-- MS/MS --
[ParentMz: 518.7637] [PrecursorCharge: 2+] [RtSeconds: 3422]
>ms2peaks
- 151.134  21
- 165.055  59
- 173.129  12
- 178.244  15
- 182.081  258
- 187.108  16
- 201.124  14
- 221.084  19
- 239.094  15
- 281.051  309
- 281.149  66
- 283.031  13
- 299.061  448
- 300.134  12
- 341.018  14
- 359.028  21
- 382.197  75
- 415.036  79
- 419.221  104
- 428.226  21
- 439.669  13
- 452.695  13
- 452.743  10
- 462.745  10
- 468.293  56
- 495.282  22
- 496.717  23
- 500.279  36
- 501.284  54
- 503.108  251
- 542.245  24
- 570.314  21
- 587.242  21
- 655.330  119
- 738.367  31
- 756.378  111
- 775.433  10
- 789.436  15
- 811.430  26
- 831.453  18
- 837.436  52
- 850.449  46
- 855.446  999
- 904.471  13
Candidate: VPTDEITVY - very high, 99%
Modified residues: none
Elemental formula: C47H73N9O17
Bonds covered: 4 of 8
Protein match: Isoleucine--tRNA ligase, cytoplasmic (IARS1, P41252)
Organism: Homo sapiens
Neutral mass: 1035.513 Da
Stretches of unproven order: V1-E5
Annotation: 173.129 int(TV-CO) | 182.081 y1 | 201.124 int(TV) | 281.149 y2 | 382.197 y3 | 495.282 y4 | 542.245 b5 | 655.330 b6 | 738.367 b7-H2O | 756.378 b7 | 837.436 b8-H2O | 855.446 b8

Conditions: Sample from Homo sapiens. Recorded for this sample: material: CD34-enriched hematopoietic progenitor cells from mobilized blood; clinical group: benign (no hematological malignancy); extract: HLA class I peptides (W6/32 immunoaffinity); method: nano-LC-MS/MS, Orbitrap Fusion Lumos, CID, positive. The experiment did not involve protease digestion of the sample. Dissociation method: CID.